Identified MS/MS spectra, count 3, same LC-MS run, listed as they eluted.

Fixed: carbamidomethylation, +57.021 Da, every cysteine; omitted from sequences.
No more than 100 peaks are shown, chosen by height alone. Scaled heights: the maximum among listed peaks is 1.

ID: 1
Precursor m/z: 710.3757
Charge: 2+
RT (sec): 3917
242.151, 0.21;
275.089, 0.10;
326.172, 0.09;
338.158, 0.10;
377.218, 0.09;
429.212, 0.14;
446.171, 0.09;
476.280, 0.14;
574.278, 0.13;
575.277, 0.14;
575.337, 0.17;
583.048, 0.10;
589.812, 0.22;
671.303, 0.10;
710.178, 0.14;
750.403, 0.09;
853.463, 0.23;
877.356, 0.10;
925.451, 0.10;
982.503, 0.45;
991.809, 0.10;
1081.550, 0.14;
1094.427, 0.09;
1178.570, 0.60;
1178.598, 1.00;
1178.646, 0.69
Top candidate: IQPVEYDVVTTR
Probability correct: 90%
Mods: none | Chemical formula: C63H102N16O21 | Precursor mass error: -2.6 ppm | Order not fixed by the main ion series: I1-Q2, E5-V8, T10-R12
Ion assignments:
  1178.598 y10
  982.503 y8
  589.812 y10++
  242.151 b2
  476.280 y4
  1081.550 y9
  377.218 y3
  326.172 int. PVE

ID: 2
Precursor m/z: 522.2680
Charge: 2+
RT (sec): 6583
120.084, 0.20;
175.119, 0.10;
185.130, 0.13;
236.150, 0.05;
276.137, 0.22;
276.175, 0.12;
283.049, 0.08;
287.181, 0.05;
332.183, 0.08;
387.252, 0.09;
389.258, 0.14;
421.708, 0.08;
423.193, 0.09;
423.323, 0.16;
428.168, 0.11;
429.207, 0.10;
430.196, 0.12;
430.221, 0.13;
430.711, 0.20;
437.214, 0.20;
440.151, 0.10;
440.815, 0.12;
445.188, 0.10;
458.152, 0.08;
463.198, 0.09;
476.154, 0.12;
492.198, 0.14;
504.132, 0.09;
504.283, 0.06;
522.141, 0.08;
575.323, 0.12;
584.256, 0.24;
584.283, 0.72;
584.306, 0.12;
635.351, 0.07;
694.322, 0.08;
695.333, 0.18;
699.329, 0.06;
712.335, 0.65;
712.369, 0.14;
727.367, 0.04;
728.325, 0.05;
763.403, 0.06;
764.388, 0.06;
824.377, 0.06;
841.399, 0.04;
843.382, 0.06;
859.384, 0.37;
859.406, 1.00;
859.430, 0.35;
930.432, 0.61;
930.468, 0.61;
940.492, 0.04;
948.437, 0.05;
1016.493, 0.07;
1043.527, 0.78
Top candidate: IAFQFFDR
Probability correct: 99%
Mods: none | Chemical formula: C51H70N12O12 | Precursor mass error: -2.1 ppm | Order not fixed by the main ion series: F6-D7
Ion assignments:
  859.406 y6
  1043.527 p
  584.283 y4
  712.335 y5
  930.432 y7
  437.214 y3
  185.130 b2
  175.119 y1
  694.322 y5-H2O
  841.399 y6-H2O

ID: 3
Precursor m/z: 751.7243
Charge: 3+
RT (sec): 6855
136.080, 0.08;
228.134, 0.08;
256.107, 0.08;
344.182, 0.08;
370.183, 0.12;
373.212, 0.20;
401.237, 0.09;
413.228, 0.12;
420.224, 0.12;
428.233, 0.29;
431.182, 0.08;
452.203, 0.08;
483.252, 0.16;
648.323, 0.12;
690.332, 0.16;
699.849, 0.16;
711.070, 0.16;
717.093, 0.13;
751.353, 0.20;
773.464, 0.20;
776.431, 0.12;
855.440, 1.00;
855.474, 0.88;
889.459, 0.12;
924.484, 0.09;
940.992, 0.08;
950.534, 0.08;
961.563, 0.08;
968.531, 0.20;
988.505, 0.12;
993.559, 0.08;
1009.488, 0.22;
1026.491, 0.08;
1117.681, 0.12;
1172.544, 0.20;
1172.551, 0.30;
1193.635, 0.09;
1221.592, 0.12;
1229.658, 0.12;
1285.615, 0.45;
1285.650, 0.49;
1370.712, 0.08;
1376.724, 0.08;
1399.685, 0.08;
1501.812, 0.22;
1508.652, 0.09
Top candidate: DTGRLM[+15.9949]FTAYLLPGSQLPEK
Probability correct: 90%
Mods: oxidation on M6 | Chemical formula: C101H161N25O31S | Precursor mass error: -0.0 ppm | Order not fixed by the main ion series: D1-M6, F7-A9, P13-L17, P18-K20
Ion assignments:
  855.474 y8
  1285.615 b11
  428.233 y8++
  1009.488 b9
  373.212 y3
  968.531 y9
  1172.544 b10
  690.332 b6
  699.849 b12++
  940.992 b17++
  950.534 y9-H2O

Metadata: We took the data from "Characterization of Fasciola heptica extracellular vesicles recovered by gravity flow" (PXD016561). The sample was obtained from Fasciola hepatica. The study characterises the protein cargo of extracellular vesicles released in vitro by adult Fasciola hepatica and isolated by a gravity flow dialysis method, comparing it with vesicles from differential centrifugation, and tests their immunomodulatory effects on murine dendritic cells. The deposited data are a shotgun proteomics identification of the gravity-flow vesicles. Recorded for this sample: material: extracellular vesicles from excretory-secretory products; time: adult stage, 5 h culture; extract: gravity flow dialysis isolation. The peptides come from proteins digested with trypsin.